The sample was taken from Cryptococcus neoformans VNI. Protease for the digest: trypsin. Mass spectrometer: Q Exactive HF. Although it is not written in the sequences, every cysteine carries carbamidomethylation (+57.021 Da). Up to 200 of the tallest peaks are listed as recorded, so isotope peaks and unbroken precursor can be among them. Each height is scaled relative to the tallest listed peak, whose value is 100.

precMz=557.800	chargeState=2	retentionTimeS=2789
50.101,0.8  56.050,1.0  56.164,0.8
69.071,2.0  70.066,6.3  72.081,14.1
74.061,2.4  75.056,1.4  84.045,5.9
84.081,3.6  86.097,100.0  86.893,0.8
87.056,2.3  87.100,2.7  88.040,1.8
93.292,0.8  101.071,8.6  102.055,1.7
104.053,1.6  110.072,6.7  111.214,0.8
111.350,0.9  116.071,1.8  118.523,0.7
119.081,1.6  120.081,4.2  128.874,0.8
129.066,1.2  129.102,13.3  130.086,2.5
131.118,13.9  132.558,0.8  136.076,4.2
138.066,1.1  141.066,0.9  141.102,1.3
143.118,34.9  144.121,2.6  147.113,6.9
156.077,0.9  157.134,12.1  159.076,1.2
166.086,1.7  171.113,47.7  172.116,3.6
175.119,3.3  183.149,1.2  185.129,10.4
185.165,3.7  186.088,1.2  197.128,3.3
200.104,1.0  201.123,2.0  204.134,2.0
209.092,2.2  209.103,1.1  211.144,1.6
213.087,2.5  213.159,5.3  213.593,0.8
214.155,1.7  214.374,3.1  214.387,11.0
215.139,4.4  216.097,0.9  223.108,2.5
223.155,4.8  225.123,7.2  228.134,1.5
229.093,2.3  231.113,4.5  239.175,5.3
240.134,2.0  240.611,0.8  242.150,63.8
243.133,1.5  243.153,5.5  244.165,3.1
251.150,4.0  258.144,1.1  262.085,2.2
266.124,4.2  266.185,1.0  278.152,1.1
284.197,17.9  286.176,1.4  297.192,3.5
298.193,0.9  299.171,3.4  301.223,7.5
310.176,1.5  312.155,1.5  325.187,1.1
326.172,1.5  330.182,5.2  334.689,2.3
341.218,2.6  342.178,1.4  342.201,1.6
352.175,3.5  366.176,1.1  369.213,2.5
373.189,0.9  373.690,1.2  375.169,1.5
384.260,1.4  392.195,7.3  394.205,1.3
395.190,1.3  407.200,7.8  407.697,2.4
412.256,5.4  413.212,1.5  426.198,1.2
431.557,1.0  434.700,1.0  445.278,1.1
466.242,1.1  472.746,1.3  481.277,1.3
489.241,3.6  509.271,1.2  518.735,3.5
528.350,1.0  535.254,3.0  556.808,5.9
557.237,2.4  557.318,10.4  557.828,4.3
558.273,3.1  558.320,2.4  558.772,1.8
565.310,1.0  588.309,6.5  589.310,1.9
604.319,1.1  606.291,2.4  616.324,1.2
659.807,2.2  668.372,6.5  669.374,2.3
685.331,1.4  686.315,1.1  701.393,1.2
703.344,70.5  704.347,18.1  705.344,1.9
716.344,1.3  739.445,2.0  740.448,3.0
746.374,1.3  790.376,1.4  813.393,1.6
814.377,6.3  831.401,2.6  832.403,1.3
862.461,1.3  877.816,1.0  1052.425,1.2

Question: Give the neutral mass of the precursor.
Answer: Using (m/z − 1.00728) × 2, the mass is 1113.585 Da.

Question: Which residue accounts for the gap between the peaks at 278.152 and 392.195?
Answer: The gap comes to 114.043. The residue that fits is asparagine (N), residue mass 114.043.

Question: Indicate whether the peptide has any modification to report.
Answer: Yes. On the peptide: methylation on E7.

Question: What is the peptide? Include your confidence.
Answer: AVIQPAE[+14.0157]NMK
Match confidence: 0.90
Lower-ranked matches: none close

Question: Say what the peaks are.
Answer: y1 = 147.113; y2 = 278.152; y3 = 392.195; y4 = 535.254; y5 = 606.291; y6 = 703.344; y6 2+ = 352.175; y7 = 831.401; y8 2+ = 472.746; b2 = 171.113; b3 = 284.197; b4 = 412.256; y1-H2O = 129.102; y1-NH3 = 130.086; y3-NH3 = 375.169; y6-H2O = 685.331; y6-NH3 = 686.315; y7-H2O = 813.393; y7-NH3 = 814.377; y7-H2O 2+ = 407.200; b3-H2O = 266.185; a2 = 143.118; a4 = 384.260; internal VI-CO = 185.165; internal VI = 213.159; internal IQ-CO = 214.155; internal IQ = 242.150; internal PAE[+14.0157] = 312.155; internal VIQ = 341.218; internal PAE[+14.0157]N = 426.198; internal PAE[+14.0157]NM = 557.237; imm P = 70.066; imm V = 72.081; imm Q-NH3 = 84.045; imm K-NH3 = 84.081; imm L/I = 86.097; imm N = 87.056; imm Q = 101.071; imm M = 104.053; imm L/I isotope = 87.100; a2 isotope = 144.121; b2 isotope = 172.116; internal IQ isotope = 243.153; y6 isotope = 704.347; y6 2nd isotope = 705.344; y7 isotope = 832.403

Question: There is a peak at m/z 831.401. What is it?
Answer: The ion y7 gives the peak at m/z 831.401; it corresponds to the last 7 residues (QPAENMK), charge 1+.

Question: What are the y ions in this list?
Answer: y1, y2, y3, y4, y5, y6, y7 and y8.